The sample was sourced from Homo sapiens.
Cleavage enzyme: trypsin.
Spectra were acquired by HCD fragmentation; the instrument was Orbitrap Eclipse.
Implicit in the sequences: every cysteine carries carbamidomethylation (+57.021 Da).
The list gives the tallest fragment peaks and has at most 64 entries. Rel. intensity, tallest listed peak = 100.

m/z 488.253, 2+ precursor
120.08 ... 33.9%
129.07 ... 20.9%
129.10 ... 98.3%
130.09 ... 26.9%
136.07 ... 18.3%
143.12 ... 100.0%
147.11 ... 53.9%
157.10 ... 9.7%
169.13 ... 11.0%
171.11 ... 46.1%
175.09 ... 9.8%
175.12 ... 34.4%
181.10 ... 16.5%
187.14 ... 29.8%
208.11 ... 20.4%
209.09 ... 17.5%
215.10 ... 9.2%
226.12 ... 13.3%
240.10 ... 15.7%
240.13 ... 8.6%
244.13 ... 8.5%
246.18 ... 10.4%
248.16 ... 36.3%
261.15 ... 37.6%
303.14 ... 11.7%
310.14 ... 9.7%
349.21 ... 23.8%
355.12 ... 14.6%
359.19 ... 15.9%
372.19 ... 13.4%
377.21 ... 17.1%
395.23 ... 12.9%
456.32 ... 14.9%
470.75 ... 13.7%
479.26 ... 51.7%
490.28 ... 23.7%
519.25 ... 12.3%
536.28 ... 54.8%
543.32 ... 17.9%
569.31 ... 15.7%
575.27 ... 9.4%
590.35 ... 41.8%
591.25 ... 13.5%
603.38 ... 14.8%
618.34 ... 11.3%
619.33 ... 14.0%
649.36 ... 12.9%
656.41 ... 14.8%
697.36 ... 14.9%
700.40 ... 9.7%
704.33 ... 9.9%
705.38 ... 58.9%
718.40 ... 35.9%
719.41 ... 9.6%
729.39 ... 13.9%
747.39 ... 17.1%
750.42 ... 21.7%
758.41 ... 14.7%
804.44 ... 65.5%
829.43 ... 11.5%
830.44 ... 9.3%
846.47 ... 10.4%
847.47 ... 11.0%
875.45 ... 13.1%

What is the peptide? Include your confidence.
EQDLLETK - 99%

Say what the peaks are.
y1-H2O	129.10
y1	147.11
y2	248.16
y6	718.40
y1-NH3	130.09
y4	490.28
y3	377.21
y3-H2O	359.19
b2-H2O	240.10
y5	603.38
b3-H2O	355.12
y7-NH3	829.43
y7 M+1	847.47
y7	846.47
y6-H2O	700.40

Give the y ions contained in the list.
y1, y2, y3, y4, y5, y6 and y7.

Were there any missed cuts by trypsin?
No.

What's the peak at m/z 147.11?
The annotation at m/z 147.11 is y1, which stands for the last residue (K), charge 1+.

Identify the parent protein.
Leucine zipper putative tumor suppressor 1 (LZTS1, Q9Y250), residues 355 to 362.